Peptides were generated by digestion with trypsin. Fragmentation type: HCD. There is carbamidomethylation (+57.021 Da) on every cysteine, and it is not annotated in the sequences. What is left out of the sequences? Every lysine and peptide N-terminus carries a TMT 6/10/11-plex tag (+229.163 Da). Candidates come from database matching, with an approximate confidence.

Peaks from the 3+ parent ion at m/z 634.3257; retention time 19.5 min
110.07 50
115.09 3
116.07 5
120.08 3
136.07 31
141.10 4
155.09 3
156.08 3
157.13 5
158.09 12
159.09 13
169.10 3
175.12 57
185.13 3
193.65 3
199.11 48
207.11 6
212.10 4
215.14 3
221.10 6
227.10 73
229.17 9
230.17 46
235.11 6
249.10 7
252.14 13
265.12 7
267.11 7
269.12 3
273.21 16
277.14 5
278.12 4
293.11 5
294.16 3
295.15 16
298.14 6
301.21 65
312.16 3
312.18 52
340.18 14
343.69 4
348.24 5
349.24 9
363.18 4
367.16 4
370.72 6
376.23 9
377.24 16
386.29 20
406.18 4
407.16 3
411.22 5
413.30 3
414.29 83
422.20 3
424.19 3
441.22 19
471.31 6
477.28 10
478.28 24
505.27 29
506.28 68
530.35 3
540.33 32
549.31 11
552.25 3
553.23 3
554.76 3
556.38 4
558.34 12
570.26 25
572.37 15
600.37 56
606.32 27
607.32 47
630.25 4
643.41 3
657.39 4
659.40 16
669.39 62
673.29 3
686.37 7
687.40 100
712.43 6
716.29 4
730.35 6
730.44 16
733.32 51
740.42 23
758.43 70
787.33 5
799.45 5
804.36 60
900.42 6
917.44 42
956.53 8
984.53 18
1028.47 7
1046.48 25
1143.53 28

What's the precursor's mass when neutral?
1899.955 Da, i.e. (m/z − 1.00728) × 3.

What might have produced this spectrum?
AIWSAPELAYEEHR
Estimated confidence: 0.99

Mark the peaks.
y1 +R (175.12); y2 +H (312.18); y3 +E (441.22); y4 +E (570.26); y5 +Y (733.32); y5++ (367.16); y6 +A (804.36); y7 +L (917.44); y8 +E (1046.48); y9 +P (1143.53); b1 +A (301.21); b2 +I (414.29); b3 +W (600.37); b4 +S (687.40); b5 +A (758.43); b7 +PE (984.53); y1-NH3 (158.09); y2-H2O (294.16); y2-NH3 (295.15); y3-NH3 (424.19); y4-H2O (552.25); y4-NH3 (553.23); y5-NH3 (716.29); y6-NH3 (787.33); y7-NH3 (900.42); y8-H2O (1028.47); b4-H2O (669.39); b5-H2O (740.42); a1 (273.21); a2 (386.29); a3 (572.37); a4 (659.40); a5 (730.44); a7 (956.53); AP-CO internal (141.10); LA-CO internal (157.13); AP internal (169.10); LA internal (185.13); PE-CO internal (199.11); AY-CO internal (207.11); PE internal (227.10); AY internal (235.11); EH-H2O internal (249.10); YE-CO internal (265.12); EH internal (267.11); YE internal (293.11); APE internal (298.14); PEL internal (340.18); APEL internal (411.22); imm. H (110.07); imm. Y (136.07); imm. W (159.09); cleaved tag (230.17)